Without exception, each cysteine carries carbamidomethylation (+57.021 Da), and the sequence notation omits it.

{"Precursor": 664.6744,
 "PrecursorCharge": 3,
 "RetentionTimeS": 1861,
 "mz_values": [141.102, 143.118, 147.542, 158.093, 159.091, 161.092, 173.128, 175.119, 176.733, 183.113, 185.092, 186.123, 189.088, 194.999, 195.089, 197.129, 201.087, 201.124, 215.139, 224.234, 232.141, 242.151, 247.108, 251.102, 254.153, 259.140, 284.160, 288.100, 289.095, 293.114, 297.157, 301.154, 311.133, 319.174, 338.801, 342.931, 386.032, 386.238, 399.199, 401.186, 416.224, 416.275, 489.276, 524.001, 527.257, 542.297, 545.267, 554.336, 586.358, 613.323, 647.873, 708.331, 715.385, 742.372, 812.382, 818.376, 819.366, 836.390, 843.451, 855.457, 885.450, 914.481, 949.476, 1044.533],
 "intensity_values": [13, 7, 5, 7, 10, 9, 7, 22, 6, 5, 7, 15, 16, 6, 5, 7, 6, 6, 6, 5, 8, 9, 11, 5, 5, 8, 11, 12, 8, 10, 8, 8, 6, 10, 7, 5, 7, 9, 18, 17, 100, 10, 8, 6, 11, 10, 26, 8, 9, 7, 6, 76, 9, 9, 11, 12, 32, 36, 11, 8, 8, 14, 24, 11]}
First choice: STIGKVEQAEIQYEPSGR
Estimated confidence: 99%
PTMs: none; Monoisotopic mass: 1990.9960 Da; Explained intensity: 63%; Bond coverage: 12 of 17; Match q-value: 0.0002; Protein: Single-strand telomeric DNA-binding protein GBP2 (MMYC01_204957, A0A175W484); Position in protein: 348-365; Protein's organism: Madurella mycetomatis; Specificity: one end was not made by the enzyme
Identified fragments: 158.09 -> y(1)-NH3 | 161.09 -> a(2) | 175.12 -> y(1) | 185.09 -> internal-PS | 186.12 -> internal-GK | 189.09 -> b(2) | 197.13 -> internal-TI-H2O | 201.09 -> internal-AE | 215.14 -> internal-TI | 232.14 -> y(2) | 242.15 -> internal-IQ | 284.16 -> b(3)-H2O | 293.11 -> internal-YE | 319.17 -> y(3) | 399.20 -> y(4)-NH3 | 416.22 -> y(4) | 527.26 -> y(5)-H2O | 545.27 -> y(5) | 586.36 -> b(6) | 708.33 -> y(6) | 818.38 -> y(7)-H2O | 819.37 -> y(7)-NH3 | 836.39 -> y(7) | 843.45 -> b(8) | 914.48 -> b(9) | 949.48 -> y(8)

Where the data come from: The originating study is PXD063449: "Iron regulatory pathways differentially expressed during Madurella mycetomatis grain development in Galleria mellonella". In terms of species, the sample is from Madurella mycetomatis. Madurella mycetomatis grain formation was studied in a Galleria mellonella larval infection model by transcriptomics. Sample details: strain: MM55; material: mycelia; treatment: iron limitation; time: 7 days; medium: iron-deplete yeast nitrogen base with glucose and glutamine, pH 6.5; extract: SDS lysate, FASP tryptic digest. The peptides come from proteins digested with trypsin. Which instrument and fragmentation? Q Exactive and HCD.